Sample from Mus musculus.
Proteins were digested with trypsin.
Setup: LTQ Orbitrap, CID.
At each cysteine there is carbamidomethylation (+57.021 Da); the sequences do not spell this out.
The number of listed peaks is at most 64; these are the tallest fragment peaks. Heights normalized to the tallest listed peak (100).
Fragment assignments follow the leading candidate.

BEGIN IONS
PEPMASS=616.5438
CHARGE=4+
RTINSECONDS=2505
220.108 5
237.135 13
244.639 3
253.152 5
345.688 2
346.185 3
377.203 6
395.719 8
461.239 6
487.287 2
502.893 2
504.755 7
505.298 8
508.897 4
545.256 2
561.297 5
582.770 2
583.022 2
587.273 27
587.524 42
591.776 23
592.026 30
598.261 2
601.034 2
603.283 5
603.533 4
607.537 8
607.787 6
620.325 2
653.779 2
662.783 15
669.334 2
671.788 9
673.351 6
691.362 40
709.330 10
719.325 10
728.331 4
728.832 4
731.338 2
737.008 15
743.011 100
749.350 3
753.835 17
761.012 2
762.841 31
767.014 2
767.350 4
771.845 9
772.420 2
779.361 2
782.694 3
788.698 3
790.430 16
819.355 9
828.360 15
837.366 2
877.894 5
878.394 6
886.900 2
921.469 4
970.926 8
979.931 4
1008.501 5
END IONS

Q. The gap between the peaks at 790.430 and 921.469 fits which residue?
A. The separation is 131.039, consistent with methionine (M) at residue mass 131.040.

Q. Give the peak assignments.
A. 237.135 = b2, 244.639 = y4-NH3^2, 253.152 = y4^2, 345.688 = b6-H2O^2, 346.185 = y6^2, 377.203 = y3, 395.719 = y7^2, 461.239 = y8^2, 487.287 = y4-H2O, 504.755 = y9^2, 505.298 = y4, 561.297 = y10^2, 591.776 = y20^4, 592.026 = y20^4 isotope, 598.261 = b10-H2O^2, 620.325 = y5, 662.783 = b11-H2O^2, 669.334 = y12^2, 671.788 = b11^2, 673.351 = y6-H2O, 691.362 = y6, 709.330 = y18^3, 719.325 = b12-H2O^2, 728.331 = b12^2, 728.832 = b12^2 isotope, 743.011 = y19^3, 749.350 = y13^2, 762.841 = b13-H2O^2, 771.845 = b13^2, 772.420 = y7-H2O, 788.698 = y20^3, 790.430 = y7, 828.360 = b14-H2O^2, 837.366 = b14^2, 877.894 = b15-H2O^2, 878.394 = y15^2, 886.900 = b15^2, 921.469 = y8, 970.926 = b17-H2O^2, 979.931 = b17^2, 1008.501 = y9

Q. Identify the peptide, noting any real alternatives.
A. VHTVRDEECSELSMVADKTEK
Chance of being right: 99%